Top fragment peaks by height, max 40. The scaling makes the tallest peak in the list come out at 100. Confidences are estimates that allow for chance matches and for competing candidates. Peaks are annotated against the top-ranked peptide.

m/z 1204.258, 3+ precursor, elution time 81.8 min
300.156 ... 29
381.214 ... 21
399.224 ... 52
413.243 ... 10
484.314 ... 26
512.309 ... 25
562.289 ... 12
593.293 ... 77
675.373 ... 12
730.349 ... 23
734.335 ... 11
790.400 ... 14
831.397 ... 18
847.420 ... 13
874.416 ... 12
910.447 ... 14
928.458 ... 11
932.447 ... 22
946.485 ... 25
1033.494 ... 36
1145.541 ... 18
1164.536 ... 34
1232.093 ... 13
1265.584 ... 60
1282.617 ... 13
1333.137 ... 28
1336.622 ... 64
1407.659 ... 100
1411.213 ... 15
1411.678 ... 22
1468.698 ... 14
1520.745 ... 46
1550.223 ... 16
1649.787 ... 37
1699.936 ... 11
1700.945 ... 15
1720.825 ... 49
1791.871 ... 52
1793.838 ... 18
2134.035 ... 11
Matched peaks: int(IEG) = 300.156, y3 = 381.214, b4 = 399.224, int(IEGL) = 413.243, a5 = 484.314, b5 = 512.309, y5 = 593.293, b6 = 675.373, y6 = 730.349, b7 = 790.400, y7 = 831.397, b8 = 847.420, y8 = 932.447, b9 = 946.485, y9 = 1033.494, y10 = 1164.536, y23^2 = 1232.093, y11 = 1265.584, y24^2 = 1282.617, y25^2 = 1333.137, y12 = 1336.622, y13 = 1407.659, y28^2 = 1468.698, y14 = 1520.745, y29^2 = 1550.223, y15 = 1649.787, y16 = 1720.825, y17 = 1791.871
Candidates, best first:
1. VIEGLYDGVTTSELDNLAAEIAATMTTTHPDYAK (almost certain)
Molecular formula: C157H248N38O57S; Cleavages seen: 22 of 33; Neutral mass: 3609.752 Da

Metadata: The sample was obtained from Maribacter sp. MAR_2009_72. Sample details: strain: MAR_2009_72 (DSM 29384); material: cells; medium: HaHa_100V with 0.3 g/L casamino acids; treatment: galactose; dose: 2 g/L; time: harvest at OD600 0.25. Protein cleavage by trypsin. Instrument used: Q Exactive HF. Fragmentation used: HCD.